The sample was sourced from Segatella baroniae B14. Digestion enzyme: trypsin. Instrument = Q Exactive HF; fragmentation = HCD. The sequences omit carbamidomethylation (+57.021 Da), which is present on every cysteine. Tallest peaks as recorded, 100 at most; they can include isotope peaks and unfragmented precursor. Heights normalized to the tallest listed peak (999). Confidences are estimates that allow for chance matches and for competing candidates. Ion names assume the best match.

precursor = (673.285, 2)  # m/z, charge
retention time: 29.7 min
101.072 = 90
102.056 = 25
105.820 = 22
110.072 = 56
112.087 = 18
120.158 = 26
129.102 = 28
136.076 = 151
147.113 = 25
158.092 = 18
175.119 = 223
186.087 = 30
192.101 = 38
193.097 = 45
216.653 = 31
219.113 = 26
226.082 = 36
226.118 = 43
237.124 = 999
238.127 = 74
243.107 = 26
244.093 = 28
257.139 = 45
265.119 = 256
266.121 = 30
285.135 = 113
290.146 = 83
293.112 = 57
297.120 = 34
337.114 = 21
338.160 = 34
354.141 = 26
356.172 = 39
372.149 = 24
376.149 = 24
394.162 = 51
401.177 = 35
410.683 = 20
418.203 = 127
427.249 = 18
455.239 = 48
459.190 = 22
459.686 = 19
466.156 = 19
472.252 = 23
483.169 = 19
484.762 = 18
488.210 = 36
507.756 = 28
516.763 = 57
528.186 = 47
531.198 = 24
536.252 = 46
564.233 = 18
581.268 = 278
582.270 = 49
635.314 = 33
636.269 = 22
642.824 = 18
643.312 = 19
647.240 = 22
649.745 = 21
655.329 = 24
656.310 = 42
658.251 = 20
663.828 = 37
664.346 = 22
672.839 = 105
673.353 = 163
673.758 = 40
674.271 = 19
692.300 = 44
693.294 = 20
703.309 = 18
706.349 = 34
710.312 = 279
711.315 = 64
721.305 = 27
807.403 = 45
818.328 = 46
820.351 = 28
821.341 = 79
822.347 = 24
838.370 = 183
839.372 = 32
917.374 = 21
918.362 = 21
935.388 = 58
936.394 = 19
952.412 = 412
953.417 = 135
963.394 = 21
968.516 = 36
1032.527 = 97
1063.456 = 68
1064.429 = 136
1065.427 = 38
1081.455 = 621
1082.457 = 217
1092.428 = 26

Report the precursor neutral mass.
It is 1344.555 Da, since (m/z − 1.00728) × 2 gives that value.

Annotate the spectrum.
{"175.119": "y1", "290.146": "y2", "418.203": "y3", "581.268": "y4", "710.312": "y5", "838.370": "y6", "952.412": "y7", "1081.455": "y8", "265.119": "b2", "394.162": "b3", "636.269": "b5", "158.092": "y1-NH3", "401.177": "y3-NH3", "692.300": "y5-H2O", "821.341": "y6-NH3", "410.683": "y6-H2O++", "935.388": "y7-NH3", "1064.429": "y8-NH3", "376.149": "b3-H2O", "237.124": "a2", "226.082": "internal EN-H2O", "243.107": "internal NQ", "244.093": "internal EN", "293.112": "internal YE", "354.141": "internal ENQ-H2O", "372.149": "internal ENQ", "101.072": "imm Q", "102.056": "imm E", "112.087": "imm R-NH3", "136.076": "imm Y", "238.127": "a2 M+1", "266.121": "b2 M+1", "582.270": "y4 M+1", "711.315": "y5 M+1", "822.347": "y6-NH3 M+1", "839.372": "y6 M+1", "936.394": "y7-NH3 M+1", "953.417": "y7 M+1", "1065.427": "y8-NH3 M+1", "1082.457": "y8 M+1"}

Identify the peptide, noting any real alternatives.
TYENQEYQDR
Match probability: 0.99

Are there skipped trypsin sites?
No missed sites.

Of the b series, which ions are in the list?
b2, b3 and b5.

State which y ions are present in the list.
y1, y2, y3, y4, y5, y6, y7 and y8.